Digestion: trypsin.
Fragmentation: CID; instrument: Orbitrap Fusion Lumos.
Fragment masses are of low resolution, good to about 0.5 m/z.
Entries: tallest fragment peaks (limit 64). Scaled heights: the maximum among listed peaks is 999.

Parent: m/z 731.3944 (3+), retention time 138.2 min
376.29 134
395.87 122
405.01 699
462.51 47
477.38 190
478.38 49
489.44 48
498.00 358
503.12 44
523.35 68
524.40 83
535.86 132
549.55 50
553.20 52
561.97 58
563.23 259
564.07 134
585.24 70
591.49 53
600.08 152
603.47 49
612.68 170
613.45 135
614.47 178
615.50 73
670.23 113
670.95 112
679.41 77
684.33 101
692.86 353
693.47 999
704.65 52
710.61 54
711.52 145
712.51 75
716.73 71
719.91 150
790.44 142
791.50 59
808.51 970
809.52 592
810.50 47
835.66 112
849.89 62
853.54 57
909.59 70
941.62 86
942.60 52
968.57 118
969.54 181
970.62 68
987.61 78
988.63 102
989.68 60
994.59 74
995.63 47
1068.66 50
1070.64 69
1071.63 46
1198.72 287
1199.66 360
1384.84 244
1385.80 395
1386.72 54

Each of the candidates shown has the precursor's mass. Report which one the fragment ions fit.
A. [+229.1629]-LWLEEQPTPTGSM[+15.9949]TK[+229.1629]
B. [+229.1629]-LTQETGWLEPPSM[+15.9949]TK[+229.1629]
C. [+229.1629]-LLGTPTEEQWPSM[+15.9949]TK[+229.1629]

[+229.1629]-LLGTPTEEQWPSM[+15.9949]TK[+229.1629], choice C.

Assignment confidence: secure
Fragment annotation: 808.51 y5; 405.01 y5(2+); 809.52 y5 iso1; 498.00 y6(2+); 692.86 b10(2+); 1198.72 b9; 1384.84 b10; 477.38 y2; 614.47 b4; 600.08 b9(2+); 711.52 b5 or y4; 376.29 y1; 535.86 b8(2+); 941.62 b7; 994.59 y6; 615.50 b4 iso1; 1070.64 b8; 561.97 y7(2+); 942.60 b7 iso1; 478.38 y2 iso1; 462.51 b7-18(2+); 995.63 y6 iso1; 1071.63 b8 iso1